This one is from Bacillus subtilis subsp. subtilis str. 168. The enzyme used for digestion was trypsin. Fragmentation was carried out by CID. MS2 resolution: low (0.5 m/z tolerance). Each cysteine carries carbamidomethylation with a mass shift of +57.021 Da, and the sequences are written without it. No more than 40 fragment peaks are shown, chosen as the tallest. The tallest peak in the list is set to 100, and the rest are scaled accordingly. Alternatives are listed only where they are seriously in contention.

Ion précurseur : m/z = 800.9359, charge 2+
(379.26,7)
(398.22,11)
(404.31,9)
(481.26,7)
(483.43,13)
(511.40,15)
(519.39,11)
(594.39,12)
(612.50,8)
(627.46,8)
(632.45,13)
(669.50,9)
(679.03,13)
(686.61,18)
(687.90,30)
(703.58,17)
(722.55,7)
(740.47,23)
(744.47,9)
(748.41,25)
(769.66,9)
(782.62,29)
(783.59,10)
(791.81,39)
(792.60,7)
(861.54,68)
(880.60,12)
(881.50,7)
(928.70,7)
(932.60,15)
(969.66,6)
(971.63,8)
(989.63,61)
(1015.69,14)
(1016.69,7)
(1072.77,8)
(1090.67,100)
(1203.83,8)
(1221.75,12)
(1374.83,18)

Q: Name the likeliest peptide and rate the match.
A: IIGGGITGAGTALDAASR (confidence 99%)

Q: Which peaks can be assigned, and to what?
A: y(12) at 1090.67, y(9) at 861.54, y(11) at 989.63, precursor-H2O++ at 791.81, y(16)++ at 687.90, b(9) at 740.47, y(16) at 1374.83, y(7) at 703.58, b(6) at 511.40, y(10) at 932.60, a(6) at 483.43, y(16)-H2O++ at 679.03, y(6) at 632.45, b(11)-H2O at 880.60, b(7)-H2O at 594.39, y(5) at 519.39, b(5) at 398.22, y(4) at 404.31, b(8) at 669.50, y(17)++ at 744.47, b(7) at 612.50, y(11)-H2O at 971.63, y(13) at 1203.83, b(11)-H2O isotope at 881.50, b(9)-H2O at 722.55, b(12) at 969.66

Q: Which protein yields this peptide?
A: Aerobic glycerol-3-phosphate dehydrogenase (glpD, P18158), residues 27 to 44.

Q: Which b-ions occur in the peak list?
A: b5, b6, b7, b8, b9 and b12.

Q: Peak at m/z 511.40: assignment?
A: That peak, m/z 511.40, is b(6): the first 6 residues (IIGGGI), charge 1+.